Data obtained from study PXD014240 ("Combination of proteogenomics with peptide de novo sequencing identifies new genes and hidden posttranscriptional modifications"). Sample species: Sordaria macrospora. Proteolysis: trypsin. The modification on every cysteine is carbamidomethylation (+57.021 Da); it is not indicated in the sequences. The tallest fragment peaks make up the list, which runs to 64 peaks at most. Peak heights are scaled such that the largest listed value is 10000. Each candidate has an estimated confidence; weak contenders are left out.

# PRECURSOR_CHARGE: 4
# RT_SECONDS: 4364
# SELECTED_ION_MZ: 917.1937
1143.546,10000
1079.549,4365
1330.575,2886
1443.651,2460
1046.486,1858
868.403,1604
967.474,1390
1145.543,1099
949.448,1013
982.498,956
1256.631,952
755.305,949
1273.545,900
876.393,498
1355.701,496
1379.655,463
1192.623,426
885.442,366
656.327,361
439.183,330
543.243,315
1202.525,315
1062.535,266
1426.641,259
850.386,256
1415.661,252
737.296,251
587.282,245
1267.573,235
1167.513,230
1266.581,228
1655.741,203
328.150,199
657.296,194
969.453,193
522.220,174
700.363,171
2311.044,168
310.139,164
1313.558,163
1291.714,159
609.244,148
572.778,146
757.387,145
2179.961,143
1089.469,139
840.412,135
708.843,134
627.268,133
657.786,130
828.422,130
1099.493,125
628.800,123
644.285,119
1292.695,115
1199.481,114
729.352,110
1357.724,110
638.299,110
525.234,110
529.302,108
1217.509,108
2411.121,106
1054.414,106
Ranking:
- LYSLHDM(ox)PDNAGIPDPETSQIVLPPPM(ox)NLSSER, probability 90%
Monoisotopic mass: 3664.7389 Da
Explained intensity: 75%
Cleavages seen: 13 of 32
Source protein: Protein transport protein SEC24 (SMACR_03493, A0A8S8ZGI0)
Location: 788-820
Measured neutral mass: 3664.746 Da
Order not fixed by the main ion series: L1-D6, P8-N10, P14-D15, P16-Q20, P26-R33
Assignments:
m/z 310.14: int PDP
m/z 328.15: int PET
m/z 439.18: int PDPE
m/z 543.24: int PETSQ
m/z 656.33: int PETSQI
m/z 729.35: b6
m/z 876.39: b7
m/z 885.44: y8-CH4SO
m/z 949.45: y8
m/z 982.50: y9-CH4SO
m/z 1046.49: y9
m/z 1079.55: y10-CH4SO
m/z 1099.49: b20++
m/z 1143.55: y10
m/z 1202.53: b10
m/z 1256.63: y11
m/z 1266.58: b12-CH4SO
m/z 1273.55: b11
m/z 1313.56: b12-NH3
m/z 1330.58: b12
m/z 1355.70: y12
m/z 1379.66: b13-CH4SO
m/z 1415.66: a13
m/z 1426.64: b13-NH3
m/z 1443.65: b13
m/z 1655.74: b15
m/z 2179.96: b20-H2O
m/z 2311.04: b21